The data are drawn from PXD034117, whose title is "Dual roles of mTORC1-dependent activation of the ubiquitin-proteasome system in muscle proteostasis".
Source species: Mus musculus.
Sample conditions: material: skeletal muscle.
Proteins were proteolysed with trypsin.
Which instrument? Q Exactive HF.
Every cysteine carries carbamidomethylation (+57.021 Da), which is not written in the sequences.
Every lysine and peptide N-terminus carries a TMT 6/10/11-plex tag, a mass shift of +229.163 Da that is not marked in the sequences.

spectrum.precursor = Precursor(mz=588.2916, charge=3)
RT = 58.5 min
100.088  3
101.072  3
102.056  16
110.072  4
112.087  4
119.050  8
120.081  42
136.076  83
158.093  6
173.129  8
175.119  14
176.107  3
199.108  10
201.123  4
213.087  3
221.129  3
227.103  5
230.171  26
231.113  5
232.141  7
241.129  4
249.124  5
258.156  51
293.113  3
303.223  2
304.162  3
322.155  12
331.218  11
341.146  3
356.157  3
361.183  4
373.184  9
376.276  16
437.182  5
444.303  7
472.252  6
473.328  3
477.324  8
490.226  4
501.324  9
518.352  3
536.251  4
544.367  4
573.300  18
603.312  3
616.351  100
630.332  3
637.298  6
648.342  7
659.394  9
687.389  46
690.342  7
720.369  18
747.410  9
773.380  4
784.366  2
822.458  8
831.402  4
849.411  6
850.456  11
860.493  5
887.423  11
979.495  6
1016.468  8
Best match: TLGDAYEFTVDM(ox)R (confidence 0.99)
Molecular formula: C74[13C]4H120N17[15N]O26S | Precursor mass error: +4.7 ppm | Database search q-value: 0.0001 | Source protein: Heat shock protein beta-7 (Hspb7, P35385) | Position in protein: 76-88 | Observed mass: 1761.853 Da | Residues the ladder does not order: none
Ions assigned:
  616.351 b4
  136.076 imm Y
  258.156 y2-CH4SO
  687.389 b5
  120.081 imm F
  230.171 intact tag
  573.300 y5-CH4SO
  720.369 y6-CH4SO
  102.056 imm E
  175.119 y1
  322.155 y2
  850.456 b6
  331.218 b1
  659.394 a5
  501.324 b3
  373.184 y3-CH4SO
  822.458 a6
  173.129 int TV-CO
  444.303 b2
  979.495 b7
  158.093 y1-NH3
  472.252 y4-CH4SO
  637.298 y5
  849.411 y7-CH4SO
  437.182 y3
  231.113 int FT-H2O
  249.124 int FT
  536.251 y4
  112.087 imm R-NH3
  201.123 int TV
  293.113 int YE
  473.328 a3
  221.129 int FT-CO
  303.223 a1
  784.366 y6